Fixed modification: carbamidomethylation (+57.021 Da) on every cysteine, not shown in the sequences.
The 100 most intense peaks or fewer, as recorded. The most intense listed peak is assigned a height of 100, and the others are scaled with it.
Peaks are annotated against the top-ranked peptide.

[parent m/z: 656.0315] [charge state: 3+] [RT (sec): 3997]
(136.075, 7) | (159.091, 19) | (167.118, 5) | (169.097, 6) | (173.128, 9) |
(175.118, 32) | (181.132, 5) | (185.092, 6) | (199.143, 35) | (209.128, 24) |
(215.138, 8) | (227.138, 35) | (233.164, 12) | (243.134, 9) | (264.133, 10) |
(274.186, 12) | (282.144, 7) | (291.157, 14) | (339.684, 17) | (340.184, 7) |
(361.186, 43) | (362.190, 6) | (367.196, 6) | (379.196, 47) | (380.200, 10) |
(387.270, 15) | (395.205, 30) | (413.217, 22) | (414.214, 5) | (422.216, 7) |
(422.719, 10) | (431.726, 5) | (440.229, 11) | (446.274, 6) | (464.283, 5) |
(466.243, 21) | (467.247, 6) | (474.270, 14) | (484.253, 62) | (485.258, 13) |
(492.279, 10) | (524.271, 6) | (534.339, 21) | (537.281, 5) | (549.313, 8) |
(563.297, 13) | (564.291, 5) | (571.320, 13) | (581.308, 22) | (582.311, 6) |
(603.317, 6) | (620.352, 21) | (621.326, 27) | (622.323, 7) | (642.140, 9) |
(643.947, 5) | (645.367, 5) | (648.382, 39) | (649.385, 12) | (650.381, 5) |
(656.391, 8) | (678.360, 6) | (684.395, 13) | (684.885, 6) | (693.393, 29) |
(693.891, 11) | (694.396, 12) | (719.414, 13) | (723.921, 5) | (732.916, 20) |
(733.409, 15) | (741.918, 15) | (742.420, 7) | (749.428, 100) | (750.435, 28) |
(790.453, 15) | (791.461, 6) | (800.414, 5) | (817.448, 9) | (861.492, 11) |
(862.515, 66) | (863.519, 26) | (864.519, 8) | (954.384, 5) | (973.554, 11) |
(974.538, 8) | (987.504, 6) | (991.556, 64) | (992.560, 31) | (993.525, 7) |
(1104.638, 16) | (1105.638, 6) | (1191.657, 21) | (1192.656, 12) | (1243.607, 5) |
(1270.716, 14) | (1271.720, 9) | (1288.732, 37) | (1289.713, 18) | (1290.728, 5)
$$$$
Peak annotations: 175.118 y1 | 274.186 y2 | 387.270 y3 | 534.339 y4 | 648.382 y5 | 749.428 y6 | 862.515 y7 | 991.556 y8 | 1104.638 y9 | 1288.732 y11 | 693.393 y12^2 | 741.918 y13^2 | 227.138 b2 | 413.217 b3 | 484.253 b4 | 581.308 b5 | 678.360 b6 | 973.554 y8-18 | 974.538 y8-17 | 1270.716 y11-18 | 684.885 y12-17^2 | 732.916 y13-18^2 | 209.128 b2-18 | 395.205 b3-18 | 466.243 b4-18 | 563.297 b5-18 | 199.143 a2 | 169.097 int(AP) | 185.092 int(PS) | 215.138 int(LT) | 243.134 int(IE) | 264.133 int(PPS-18) | 282.144 int(PPS) | 379.196 int(PPPS) | 474.270 int(NFLV) | 492.279 int(PPPSI) | 524.271 int(PPSIE) | 621.326 int(PPPSIE) | 159.091 Imm-W | 380.200 int(PPPS) iso1 | 467.247 b4-18 iso1 | 485.258 b4 iso1 | 582.311 b5 iso1 | 649.385 y5 iso1 | 693.891 y12^2 iso1 | 694.396 y12^2 iso2 | 742.420 y13^2 iso1 | 750.435 y6 iso1 | 863.519 y7 iso1 | 864.519 y7 iso2 | 992.560 y8 iso1 | 1105.638 y9 iso1 | 1271.720 y11-18 iso1
Shortlist:
  (+26.02)-VTWAPPPSIELTNFLVR: 0.60

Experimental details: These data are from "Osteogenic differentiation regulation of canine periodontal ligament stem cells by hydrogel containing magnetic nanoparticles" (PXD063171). The sample was sourced from Canis lupus lupus. Conditions of this sample: material: periodontal ligament stem cells. Enzyme: trypsin. Source instrument: Q Exactive.